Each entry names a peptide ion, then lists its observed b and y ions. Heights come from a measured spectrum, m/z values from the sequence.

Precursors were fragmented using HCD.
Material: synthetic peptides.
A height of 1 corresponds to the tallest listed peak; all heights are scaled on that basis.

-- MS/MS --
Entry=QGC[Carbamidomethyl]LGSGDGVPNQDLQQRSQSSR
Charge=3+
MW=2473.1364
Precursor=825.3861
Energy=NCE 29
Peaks
186.087 ... 0.053 b2
346.118 ... 0.207 b3
459.202 ... 0.036 b4
545.292 ... 0.136 y9(2+)
666.834 ... 0.037 y11(2+)
772.382 ... 1.000 y13(2+)
821.916 ... 0.042 y14(2+)
850.427 ... 0.402 y15(2+)
907.941 ... 0.141 y16(2+)
936.451 ... 0.281 y17(2+)
979.967 ... 0.258 y18(2+)
999.458 ... 0.106 b19(2+)
1008.478 ... 0.666 y19(2+)
1065.020 ... 0.195 y20(2+)
1145.035 ... 0.046 y21(2+)
1173.546 ... 0.048 y22(2+)

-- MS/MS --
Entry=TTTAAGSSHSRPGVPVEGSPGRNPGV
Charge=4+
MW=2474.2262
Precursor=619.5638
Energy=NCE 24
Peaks
118.086 ... 0.033 y1
175.108 ... 0.153 y2
203.103 ... 0.160 b2
272.160 ... 0.065 y3
348.693 ... 1.000 y7(2+)
392.209 ... 0.095 y8(2+)
545.941 ... 0.106 b17(3+)
564.948 ... 0.121 b18(3+)
599.326 ... 0.122 y6
655.826 ... 0.152 b14(2+)
696.379 ... 0.767 y7
724.702 ... 0.064 y23(3+)
735.365 ... 0.121 b23(3+)
753.887 ... 0.105 b16(2+)
758.384 ... 0.540 y24(3+)
786.723 ... 0.100 b25(3+)
818.408 ... 0.180 b17(2+)
840.432 ... 0.127 y9
846.919 ... 0.337 b18(2+)
890.435 ... 0.401 b19(2+)
969.475 ... 0.074 y10

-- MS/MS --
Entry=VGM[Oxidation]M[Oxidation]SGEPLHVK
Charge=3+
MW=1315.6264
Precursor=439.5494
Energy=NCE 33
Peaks
147.113 ... 0.234 y1
157.097 ... 0.110 b2
246.181 ... 0.143 y2
297.192 ... 0.590 y5(2+)
304.133 ... 0.079 b3
383.240 ... 0.286 y3
451.168 ... 0.051 b4
496.324 ... 0.125 y4
507.258 ... 0.073 y9(2+)
580.776 ... 0.046 y10(2+)
593.377 ... 1.000 y5
595.221 ... 0.096 b6
609.286 ... 0.051 y11(2+)
722.420 ... 0.040 y6
724.264 ... 0.039 b7
779.441 ... 0.086 y7
866.473 ... 0.099 y8
1013.508 ... 0.050 y9

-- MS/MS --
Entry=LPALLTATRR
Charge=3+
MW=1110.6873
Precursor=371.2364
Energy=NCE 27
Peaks
175.119 ... 0.065 y1
211.144 ... 0.027 b2
216.638 ... 0.001 y3(2+)
252.156 ... 0.003 y4(2+)
282.181 ... 0.058 b3
302.680 ... 0.026 y5(2+)
331.220 ... 0.003 y2
359.222 ... 0.109 y6(2+)
395.265 ... 0.012 b4
415.764 ... 0.375 y7(2+)
432.268 ... 0.009 y3
451.283 ... 0.954 y8(2+)
469.295 ... 0.002 b9(2+)
499.809 ... 1.000 y9(2+)
503.305 ... 0.016 y4
604.353 ... 0.040 y5
717.437 ... 0.018 y6
830.521 ... 0.005 y7
901.558 ... 0.003 y8

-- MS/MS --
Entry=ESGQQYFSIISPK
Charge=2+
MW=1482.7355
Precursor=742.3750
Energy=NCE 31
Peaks
147.113 ... 0.129 y1
217.082 ... 0.080 b2
244.166 ... 0.648 y2
331.198 ... 1.000 y3
402.162 ... 0.104 b4
444.282 ... 0.256 y4
530.221 ... 0.061 b5
557.366 ... 0.171 y5
644.398 ... 0.560 y6
693.284 ... 0.030 b6
791.466 ... 0.783 y7
954.529 ... 0.750 y8
1082.588 ... 0.476 y9
1210.647 ... 0.025 y10
1267.668 ... 0.102 y11
1354.700 ... 0.013 y12

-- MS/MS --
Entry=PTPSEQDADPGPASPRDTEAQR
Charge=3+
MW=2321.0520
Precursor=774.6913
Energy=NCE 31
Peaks
175.119 ... 0.018 y1
199.108 ... 0.067 b2
374.215 ... 0.018 y3
383.193 ... 0.008 b4
486.746 ... 0.008 y8(2+)
512.235 ... 0.012 b5
530.263 ... 0.010 y9(2+)
604.305 ... 0.025 y5
614.307 ... 0.012 y11(2+)
640.294 ... 0.007 b6
642.818 ... 0.007 y12(2+)
691.345 ... 1.000 y13(2+)
748.858 ... 0.047 y14(2+)
755.321 ... 0.006 b7
784.377 ... 0.068 y15(2+)
841.890 ... 0.077 y16(2+)
905.919 ... 0.071 y17(2+)
941.385 ... 0.030 b9
970.441 ... 0.046 y18(2+)
1013.957 ... 0.079 y19(2+)
1062.483 ... 0.129 y20(2+)
1113.007 ... 0.010 y21(2+)
1381.682 ... 0.013 y13

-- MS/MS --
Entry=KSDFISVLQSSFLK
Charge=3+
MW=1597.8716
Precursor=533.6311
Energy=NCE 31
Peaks
147.113 ... 0.169 y1
260.197 ... 0.124 y2
296.160 ... 0.022 b5(2+)
331.161 ... 0.079 b3
339.676 ... 0.075 b6(2+)
355.198 ... 0.040 y6(2+)
407.265 ... 0.074 y3
411.740 ... 0.159 y7(2+)
478.230 ... 0.221 b4
494.297 ... 0.161 y4
581.329 ... 0.790 y5
591.314 ... 0.273 b5
678.346 ... 0.466 b6
709.388 ... 1.000 y6
777.414 ... 0.972 b7
822.472 ... 0.591 y7
890.498 ... 0.147 b8
921.540 ... 0.107 y8
1008.572 ... 0.080 y9

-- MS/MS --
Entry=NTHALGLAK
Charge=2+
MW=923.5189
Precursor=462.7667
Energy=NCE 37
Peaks
147.113 ... 1.000 y1
216.098 ... 0.088 b2
218.150 ... 0.776 y2
331.234 ... 0.107 y3
353.157 ... 0.397 b3
355.221 ... 0.751 y7(2+)
388.255 ... 0.399 y4
405.745 ... 0.113 y8(2+)
424.194 ... 0.395 b4
501.340 ... 0.447 y5
537.278 ... 0.097 b5
572.377 ... 0.868 y6
594.299 ... 0.439 b6
707.383 ... 0.119 b7
709.436 ... 0.336 y7
778.421 ... 0.011 b8
810.483 ... 0.017 y8